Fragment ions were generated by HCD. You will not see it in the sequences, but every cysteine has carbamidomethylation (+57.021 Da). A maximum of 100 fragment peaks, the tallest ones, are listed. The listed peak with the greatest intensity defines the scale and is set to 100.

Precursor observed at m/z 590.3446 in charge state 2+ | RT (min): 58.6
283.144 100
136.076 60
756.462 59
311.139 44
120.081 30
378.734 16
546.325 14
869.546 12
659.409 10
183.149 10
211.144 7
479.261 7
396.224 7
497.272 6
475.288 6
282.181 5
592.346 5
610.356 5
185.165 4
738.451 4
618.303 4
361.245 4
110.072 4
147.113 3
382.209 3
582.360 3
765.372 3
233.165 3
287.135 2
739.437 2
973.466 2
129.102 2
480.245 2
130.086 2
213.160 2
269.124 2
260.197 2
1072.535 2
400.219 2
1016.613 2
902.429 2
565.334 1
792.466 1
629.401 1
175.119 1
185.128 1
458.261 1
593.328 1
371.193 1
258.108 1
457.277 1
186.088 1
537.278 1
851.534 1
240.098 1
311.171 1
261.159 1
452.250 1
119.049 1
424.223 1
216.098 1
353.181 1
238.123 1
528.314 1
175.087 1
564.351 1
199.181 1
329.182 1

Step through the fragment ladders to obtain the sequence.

Neutral mass 1178.675 Da (precursor m/z 590.3446, 2+).

y ladder, read from the C-terminal end, beginning with water plus a proton (19.018):
y1 147.113: +128.095 = K
y2 260.197: +113.084 = L/I
y3 361.245: +101.048 = T
y4 475.288: +114.043 = N
y5 546.325: +71.037 = A
y6 659.409: +113.084 = L/I
y7 756.462: +97.053 = P
y8 869.546: +113.084 = L/I
y9 1016.613: +147.067 = F
From the end of the y ladder to the whole peptide (MH+): 163.07 = Y

For the b series, read from the N-terminus and start from a proton (1.007):
b2 311.139: +310.132 = a gap consistent with F + Y
b3 424.223: +113.084 = L/I

YFLPLANTLK is the matched peptide, and its calculated mass is 1178.670 Da. The steps do not tell L from I, so the letters chosen there are not shown by the ladders.

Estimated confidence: 0.99
Fragment ions: 147.113 (y1 +K), 260.197 (y2 +L), 361.245 (y3 +T), 475.288 (y4 +N), 546.325 (y5 +A), 659.409 (y6 +L), 756.462 (y7 +P), 378.734 (y7 2+), 869.546 (y8 +L), 1016.613 (y9 +F), 311.139 (b2 +YF), 424.223 (b3 +L), 129.102 (y1-H2O), 130.086 (y1-NH3), 457.277 (y4-H2O), 458.261 (y4-NH3), 528.314 (y5-H2O), 738.451 (y7-H2O), 739.437 (y7-NH3), 851.534 (y8-H2O), 283.144 (a2), 396.224 (a3), 183.149 (internal-LP-CO), 185.128 (internal-LA), 186.088 (internal-AN), 211.144 (internal-LP), 216.098 (internal-NT), 233.165 (internal-FL-CO), 261.159 (internal-FL), 269.124 (internal-ANT-H2O), 282.181 (internal-PLA), 287.135 (internal-ANT), 311.171 (internal-NTL-H2O), 329.182 (internal-NTL), 400.219 (internal-LANT), 497.272 (internal-PLANT), 610.356 (internal-PLANTL), 120.081 (imm. F), 136.076 (imm. Y)